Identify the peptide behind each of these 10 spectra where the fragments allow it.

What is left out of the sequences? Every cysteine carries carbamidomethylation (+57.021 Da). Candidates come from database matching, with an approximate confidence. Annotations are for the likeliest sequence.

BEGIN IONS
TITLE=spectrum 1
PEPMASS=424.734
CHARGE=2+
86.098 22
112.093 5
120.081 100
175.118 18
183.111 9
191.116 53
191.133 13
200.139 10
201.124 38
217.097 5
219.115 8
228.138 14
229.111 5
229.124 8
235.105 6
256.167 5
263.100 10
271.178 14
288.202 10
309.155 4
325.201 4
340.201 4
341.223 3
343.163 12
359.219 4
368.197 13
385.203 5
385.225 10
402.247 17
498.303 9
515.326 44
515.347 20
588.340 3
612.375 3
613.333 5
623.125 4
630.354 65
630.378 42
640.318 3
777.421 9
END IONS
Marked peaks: 86.098: immonium L/I, 120.081: immonium F, 175.118: y(1), 191.116: a(2), 219.115: b(2), 235.105: int(FD-CO), 263.100: int(FD), 271.178: y(2)-NH3, 288.202: y(2), 385.225: y(3)-NH3, 402.247: y(3), 498.303: y(4)-NH3, 515.326: y(4), 613.333: y(5)-NH3, 630.354: y(5), 777.421: y(6)
Likeliest peptide: AFDLNLR
Match confidence: firm, 99%
Modified residues: none
Molecular formula: C38H61N11O11
Bond coverage: 6 of 6

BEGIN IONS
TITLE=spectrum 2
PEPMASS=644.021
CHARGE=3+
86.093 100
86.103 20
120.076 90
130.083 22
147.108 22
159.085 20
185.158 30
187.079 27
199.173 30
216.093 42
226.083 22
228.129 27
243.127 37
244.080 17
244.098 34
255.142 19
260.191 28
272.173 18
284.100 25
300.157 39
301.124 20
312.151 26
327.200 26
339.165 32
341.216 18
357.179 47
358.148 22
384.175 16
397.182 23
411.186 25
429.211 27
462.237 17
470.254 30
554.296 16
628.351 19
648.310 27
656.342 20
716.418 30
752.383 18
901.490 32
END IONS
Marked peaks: 341.216: b(3), 470.254: b(4), 716.418: y(6), 752.383: b(7)-NH3, 901.490: y(9)
Likeliest peptide: IINELEGIFGGAGWNVIK
Match confidence: tentative, 60%

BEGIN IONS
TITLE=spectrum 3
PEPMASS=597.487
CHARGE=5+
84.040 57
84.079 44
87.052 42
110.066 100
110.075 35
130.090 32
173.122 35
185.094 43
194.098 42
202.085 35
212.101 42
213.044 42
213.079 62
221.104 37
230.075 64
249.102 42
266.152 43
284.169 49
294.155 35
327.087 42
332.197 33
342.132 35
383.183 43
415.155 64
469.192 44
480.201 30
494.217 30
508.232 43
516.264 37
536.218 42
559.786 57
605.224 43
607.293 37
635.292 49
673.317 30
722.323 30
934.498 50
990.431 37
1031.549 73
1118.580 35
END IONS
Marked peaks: 202.085: a(2), 230.075: b(2), 284.169: y(2), 327.087: b(3)-NH3, 415.155: b(4), 516.264: y(9)^2, 559.786: y(10)^2
Likeliest peptide: NDNAVQHNNQTASEQTLSPDEGHVLHK
Match confidence: tentative, 60%

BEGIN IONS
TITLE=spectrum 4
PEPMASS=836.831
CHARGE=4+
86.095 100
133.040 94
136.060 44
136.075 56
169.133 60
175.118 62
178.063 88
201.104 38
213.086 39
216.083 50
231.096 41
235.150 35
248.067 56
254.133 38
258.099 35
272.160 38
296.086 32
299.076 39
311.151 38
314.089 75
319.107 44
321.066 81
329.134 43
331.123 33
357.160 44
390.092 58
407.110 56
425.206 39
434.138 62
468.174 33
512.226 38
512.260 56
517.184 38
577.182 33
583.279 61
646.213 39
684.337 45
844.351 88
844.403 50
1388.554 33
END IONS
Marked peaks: 86.095: immonium L/I, 133.040: a(1), 136.075: immonium Y, 175.118: y(1), 248.067: b(2), 272.160: int(GTI), 319.107: b(3), 331.123: int(DNT), 425.206: y(3), 434.138: b(4), 517.184: int(PVCC), 583.279: y(5), 646.213: b(6)-H2O, 684.337: y(6), 844.351: y(7), 1388.554: y(12)
Likeliest peptide: CSADETPVCCCMDVGTIVDNTDCTASYSR
Match confidence: good, 90%
Modified residues: only the fixed ones
Molecular formula: C129H206N38O54S6
Bond coverage: 9 of 28

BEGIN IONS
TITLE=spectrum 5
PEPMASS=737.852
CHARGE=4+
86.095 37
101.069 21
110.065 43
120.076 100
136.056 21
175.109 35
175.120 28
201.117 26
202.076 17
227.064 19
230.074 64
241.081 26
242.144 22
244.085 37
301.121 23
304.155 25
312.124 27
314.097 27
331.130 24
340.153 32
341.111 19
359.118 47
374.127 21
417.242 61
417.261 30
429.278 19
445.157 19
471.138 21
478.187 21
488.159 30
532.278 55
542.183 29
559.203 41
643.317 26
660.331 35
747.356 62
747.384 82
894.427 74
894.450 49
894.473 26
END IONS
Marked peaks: 86.095: immonium L/I, 101.069: immonium Q, 175.120: y(1), 230.074: b(2), 331.130: a(3), 341.111: b(3)-H2O, 359.118: b(3), 417.242: y(3), 445.157: int(DEEA), 471.138: b(4)-NH3, 488.159: b(4), 532.278: y(4), 542.183: b(5)-NH3, 559.203: b(5), 643.317: y(5)-NH3, 660.331: y(5), 747.356: y(6), 747.384: y(14)-H2O^2, 894.427: y(7)
Likeliest peptide: NDEEAIQLANDSHYGLGGAVFSQDIER
Match confidence: good, 90%
Modified residues: none
Molecular formula: C125H190N36O47
Bond coverage: 10 of 26

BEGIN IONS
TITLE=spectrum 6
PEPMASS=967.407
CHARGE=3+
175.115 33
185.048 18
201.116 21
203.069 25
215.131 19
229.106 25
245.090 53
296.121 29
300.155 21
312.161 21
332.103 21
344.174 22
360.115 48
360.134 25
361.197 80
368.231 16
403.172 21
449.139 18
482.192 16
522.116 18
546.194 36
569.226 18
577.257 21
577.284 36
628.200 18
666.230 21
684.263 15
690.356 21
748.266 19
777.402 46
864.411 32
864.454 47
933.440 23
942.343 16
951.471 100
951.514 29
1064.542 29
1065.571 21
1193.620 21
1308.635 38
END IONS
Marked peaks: 300.155: b(3), 344.174: y(2)-NH3, 361.197: y(2), 690.356: y(5), 777.402: y(6), 864.411: y(7), 933.440: y(8)-H2O, 942.343: b(9)-H2O, 951.471: y(8), 1064.542: y(9)
Likeliest peptide: LADNNDDDSPMDSDSDELSSSISEWR
Match confidence: tentative, 55%
Runners-up: LADNNDDDSPM[+15.9949]DADSDELSSSISEWR [speculative, 30%]

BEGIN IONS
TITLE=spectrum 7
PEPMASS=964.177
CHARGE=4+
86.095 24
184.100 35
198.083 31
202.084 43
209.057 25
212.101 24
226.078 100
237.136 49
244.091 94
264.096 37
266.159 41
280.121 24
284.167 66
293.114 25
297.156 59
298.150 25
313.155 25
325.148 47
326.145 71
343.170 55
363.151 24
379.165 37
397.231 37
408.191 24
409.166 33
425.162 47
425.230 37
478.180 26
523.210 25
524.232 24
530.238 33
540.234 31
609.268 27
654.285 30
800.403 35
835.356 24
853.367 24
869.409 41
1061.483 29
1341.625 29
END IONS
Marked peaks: 86.095: immonium L/I, 244.091: b(2), 266.159: y(2)-H2O, 284.167: y(2), 325.148: b(3)-H2O, 800.403: y(7), 1061.483: y(9)
Likeliest peptide: ENVAPNNVDNSQINSGSGGTTGSTM[+15.9949]TQDNM[+15.9949]SSNEVHK
Match confidence: tentative, 60%

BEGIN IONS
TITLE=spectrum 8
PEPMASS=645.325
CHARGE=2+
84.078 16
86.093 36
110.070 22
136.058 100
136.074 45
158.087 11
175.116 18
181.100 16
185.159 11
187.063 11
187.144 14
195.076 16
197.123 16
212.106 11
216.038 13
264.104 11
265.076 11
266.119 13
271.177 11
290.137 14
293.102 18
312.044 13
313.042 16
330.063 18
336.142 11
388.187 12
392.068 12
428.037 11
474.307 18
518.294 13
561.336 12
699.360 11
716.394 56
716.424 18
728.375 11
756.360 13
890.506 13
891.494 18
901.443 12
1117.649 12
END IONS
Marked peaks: 136.074: immonium Y, 175.116: y(1), 388.187: b(3), 518.294: y(4), 699.360: y(6)-NH3, 716.394: y(6)
Likeliest peptide: [-17.0265]-QLYGEPTITER
Match confidence: good, 90%
Modified residues: cyclisation to pyroglutamate on the N-terminus
Molecular formula: C57H88N14O20
Bond coverage: 4 of 10

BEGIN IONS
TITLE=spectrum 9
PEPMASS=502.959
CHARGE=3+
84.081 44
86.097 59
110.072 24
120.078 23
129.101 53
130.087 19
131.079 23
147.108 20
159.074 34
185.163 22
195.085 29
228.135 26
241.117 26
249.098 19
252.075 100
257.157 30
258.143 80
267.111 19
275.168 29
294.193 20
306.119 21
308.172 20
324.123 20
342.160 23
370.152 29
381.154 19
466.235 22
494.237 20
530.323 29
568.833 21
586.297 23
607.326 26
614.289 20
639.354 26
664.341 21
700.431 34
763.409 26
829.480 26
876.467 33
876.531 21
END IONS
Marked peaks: 84.081: immonium K-NH3, 86.097: immonium L/I, 110.072: immonium H, 129.101: y(1)-H2O, 130.087: y(1)-NH3, 131.079: a(2), 159.074: b(2), 228.135: int(GIG), 257.157: y(5)-NH3^2, 258.143: b(3), 275.168: y(2), 308.172: int(LGH), 530.323: y(5), 568.833: y(11)^2, 700.431: y(7), 829.480: y(8)
Likeliest peptide: TGVILGHEGIGVVQK
Match confidence: firm, 99%
Modified residues: none
Molecular formula: C67H115N19O20
Bond coverage: 7 of 14

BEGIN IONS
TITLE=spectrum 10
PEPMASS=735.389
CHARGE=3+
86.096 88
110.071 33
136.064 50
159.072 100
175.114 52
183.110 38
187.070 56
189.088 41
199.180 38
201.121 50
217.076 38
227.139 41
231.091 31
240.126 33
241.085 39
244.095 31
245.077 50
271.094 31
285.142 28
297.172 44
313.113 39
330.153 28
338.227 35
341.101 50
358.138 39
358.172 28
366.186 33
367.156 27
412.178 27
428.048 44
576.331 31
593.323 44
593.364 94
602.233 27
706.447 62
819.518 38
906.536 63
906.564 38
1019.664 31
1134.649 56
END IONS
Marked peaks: 86.096: immonium L/I, 110.071: immonium H, 187.070: b(2), 244.095: b(3), 358.138: b(4), 366.186: y(3)-NH3, 576.331: y(5)-NH3, 593.364: y(5), 706.447: y(6), 819.518: y(7), 906.564: y(8), 1134.649: y(10)
Likeliest peptide: DAGNIIIDEEDISLLPLHAR
Match confidence: good, 90%
Modified residues: none
Molecular formula: C96H158N26O33
Bond coverage: 8 of 19

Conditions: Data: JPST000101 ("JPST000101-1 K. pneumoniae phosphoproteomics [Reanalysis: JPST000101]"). The sample comes from Klebsiella pneumoniae. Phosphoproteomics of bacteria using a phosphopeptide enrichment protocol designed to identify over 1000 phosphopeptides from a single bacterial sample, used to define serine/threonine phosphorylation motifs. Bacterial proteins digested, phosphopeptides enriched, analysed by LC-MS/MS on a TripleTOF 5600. Proteins were subjected to digestion with trypsin. The spectra were recorded on TripleTOF 5600.